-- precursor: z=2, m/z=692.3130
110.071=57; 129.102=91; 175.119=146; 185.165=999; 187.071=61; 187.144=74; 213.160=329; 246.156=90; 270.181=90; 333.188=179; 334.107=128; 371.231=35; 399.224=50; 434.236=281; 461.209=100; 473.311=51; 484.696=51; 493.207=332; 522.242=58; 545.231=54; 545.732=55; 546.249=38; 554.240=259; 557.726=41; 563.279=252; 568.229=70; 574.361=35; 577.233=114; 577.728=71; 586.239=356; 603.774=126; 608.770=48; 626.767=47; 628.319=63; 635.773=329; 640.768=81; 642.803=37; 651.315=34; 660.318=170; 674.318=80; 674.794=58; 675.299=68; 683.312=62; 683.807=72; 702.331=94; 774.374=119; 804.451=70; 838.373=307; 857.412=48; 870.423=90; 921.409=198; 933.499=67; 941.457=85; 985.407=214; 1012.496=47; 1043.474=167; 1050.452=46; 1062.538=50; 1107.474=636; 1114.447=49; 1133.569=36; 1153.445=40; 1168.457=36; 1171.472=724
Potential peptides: {"LVGEM(ox)M(ox)QETSAR": "99%"}
Modified residues: oxidation on M5 and oxidation on M6; Chemical formula: C54H94N16O22S2; Error: -4.0 ppm; Bonds covered: 10 of 11; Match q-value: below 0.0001; Order not fixed by the main ion series: M6-Q7
Assignments:
- 175.119: y1
- 246.156: y2
- 333.188: y3
- 434.236: y4
- 563.279: y5
- 838.373: y7
- 985.407: y8
- 493.207: y8(2+)
- 1114.447: y9
- 557.726: y9(2+)
- 1171.472: y10
- 586.239: y10(2+)
- 635.773: y11(2+)
- 213.160: b2
- 270.181: b3
- 399.224: b4
- 774.374: y7-64
- 921.409: y8-64
- 461.209: y8-64(2+)
- 484.696: y8-17(2+)
- 1050.452: y9-64
- 1107.474: y10-64
- 554.240: y10-64(2+)
- 577.233: y10-18(2+)
- 577.728: y10-17(2+)
- 603.774: y11-64(2+)
- 626.767: y11-18(2+)
- 185.165: a2
- 371.231: a4
- 660.318: precursor-64(2+)
- 683.312: precursor-18(2+)
- 683.807: precursor-17(2+)
- 187.071: internal GE
- 334.107: internal GEM(ox)

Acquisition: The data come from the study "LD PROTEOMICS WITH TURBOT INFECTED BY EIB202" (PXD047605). The sample analysed here came from Scophthalmus maximus. Liver homogenised in sucrose buffer, lipid droplets purified by ultracentrifugation and washing, proteins extracted; 4D label-free LC-MS/MS on Q Exactive HF. Sample conditions: material: liver lipid droplets; time: 48 hours post-injection; treatment: PBS injection (control). Protein digestion was performed with trypsin. The instrument in this experiment was Q Exactive HF; ions were fragmented by HCD.